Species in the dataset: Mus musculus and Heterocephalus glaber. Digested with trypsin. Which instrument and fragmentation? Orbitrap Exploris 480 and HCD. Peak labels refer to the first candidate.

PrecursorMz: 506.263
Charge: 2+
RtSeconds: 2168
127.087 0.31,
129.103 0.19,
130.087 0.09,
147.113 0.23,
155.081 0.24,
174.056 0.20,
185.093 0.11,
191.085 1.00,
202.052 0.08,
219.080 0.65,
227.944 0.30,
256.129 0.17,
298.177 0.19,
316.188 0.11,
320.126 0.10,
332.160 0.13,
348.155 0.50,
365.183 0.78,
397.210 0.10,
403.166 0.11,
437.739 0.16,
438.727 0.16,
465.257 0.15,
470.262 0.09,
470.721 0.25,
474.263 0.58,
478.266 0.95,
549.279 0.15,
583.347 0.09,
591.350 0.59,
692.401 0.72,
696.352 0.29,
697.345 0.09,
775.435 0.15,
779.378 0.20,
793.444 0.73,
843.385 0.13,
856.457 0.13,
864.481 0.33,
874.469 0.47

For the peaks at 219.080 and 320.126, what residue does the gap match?
The residue mass of threonine (T) is 101.048, which matches the gap of 101.046.

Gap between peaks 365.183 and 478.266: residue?
The separation is 113.083, consistent with leucine or isoleucine (L/I) at residue mass 113.084.

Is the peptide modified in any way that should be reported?
Yes. Modification(s): oxidation on M1 and dioxidation on W7.

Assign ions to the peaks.
147.113 y1, 365.183 y2, 478.266 y3, 591.350 y4, 692.401 y5, 793.444 y6, 864.481 y7, 219.080 b2, 320.126 b3, 129.103 y1-H2O, 130.087 y1-NH3, 348.155 y2-NH3, 775.435 y6-H2O, 155.081 b2-CH4SO, 256.129 b3-CH4SO, 403.166 b4-H2O, 470.262 b5-CH4SO, 583.347 b6-CH4SO, 191.085 a2, 474.263 parent-CH4SO 2+, 298.177 int(TTL-H2O), 316.188 int(TTL), 332.160 int(LW[Dioxidation])

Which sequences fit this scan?
M[Oxidation]ATTLLW[Dioxidation]K, probable, 90%

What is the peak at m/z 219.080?
m/z 219.080 corresponds to b2, i.e. the first 2 residues (MA), charge 1+.

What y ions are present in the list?
y1, y2, y3, y4, y5, y6 and y7.

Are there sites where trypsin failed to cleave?
Count: 0.